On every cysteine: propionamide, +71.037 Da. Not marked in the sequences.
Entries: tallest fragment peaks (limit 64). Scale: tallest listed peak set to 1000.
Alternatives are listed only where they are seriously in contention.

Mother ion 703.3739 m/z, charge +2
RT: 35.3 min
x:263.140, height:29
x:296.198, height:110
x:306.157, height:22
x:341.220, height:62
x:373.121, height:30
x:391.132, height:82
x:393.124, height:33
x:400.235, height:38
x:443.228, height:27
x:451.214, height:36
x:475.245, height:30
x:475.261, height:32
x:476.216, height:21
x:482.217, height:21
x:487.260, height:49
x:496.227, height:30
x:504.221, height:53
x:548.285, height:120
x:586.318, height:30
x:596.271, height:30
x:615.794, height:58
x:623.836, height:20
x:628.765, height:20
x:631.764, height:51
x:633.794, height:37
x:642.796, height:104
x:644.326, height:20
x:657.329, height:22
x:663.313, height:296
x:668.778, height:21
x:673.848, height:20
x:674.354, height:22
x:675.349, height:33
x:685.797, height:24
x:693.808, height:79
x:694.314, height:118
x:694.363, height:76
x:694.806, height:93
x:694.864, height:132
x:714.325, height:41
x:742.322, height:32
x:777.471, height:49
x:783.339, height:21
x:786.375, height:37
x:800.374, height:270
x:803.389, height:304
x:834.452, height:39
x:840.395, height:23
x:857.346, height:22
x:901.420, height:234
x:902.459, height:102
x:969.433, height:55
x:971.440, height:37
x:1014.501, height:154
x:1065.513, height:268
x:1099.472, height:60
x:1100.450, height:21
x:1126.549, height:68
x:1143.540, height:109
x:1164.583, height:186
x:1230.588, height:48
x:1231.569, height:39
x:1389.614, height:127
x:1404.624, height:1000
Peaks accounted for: 341.220 = b3+; 475.245 = y5+; 487.260 = b4-NH3+; 586.318 = b5-NH3+; 657.329 = y7-NH3+; 674.354 = y7+; 694.363 = precursor-H2O++; 694.864 = precursor-NH3++; 786.375 = y8-NH3+; 803.389 = y8+; 902.459 = y9+; 1065.513 = y10+; 1164.583 = y11+
Best match: QLVYVEQAGSSPK [confident]
Modified residues: none
Chemical formula: C62H100N16O21
Calculated mass: 1404.7249 Da
Mass error: +5.9 ppm
Intensity explained: 24%
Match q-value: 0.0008
Protein match: Rho GTPase-activating protein 39 (ARHGAP39, Q9C0H5)
Protein positions: 397-409
Species: Homo sapiens
Precursor neutral mass: 1404.733 Da
Likely co-fragmented peptide: CSELTHDLEMR (2+, m/z 702.82): 306.157 = y2+; 548.285 = y4+; 663.313 = y5+; 742.322 = b6+; 800.374 = y6+; 857.346 = b7+; 901.420 = y7+; 1014.501 = y8+; 1099.472 = b9+; 1143.540 = y9+

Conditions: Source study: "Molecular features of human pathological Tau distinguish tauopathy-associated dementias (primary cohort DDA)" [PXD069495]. Sample organism: Homo sapiens. Conditions of this sample: material: cerebral cortex; clinical group: chronic traumatic encephalopathy; extract: sarkosyl-insoluble fraction. Digestion: trypsin. The spectra were recorded on timsTOF Pro.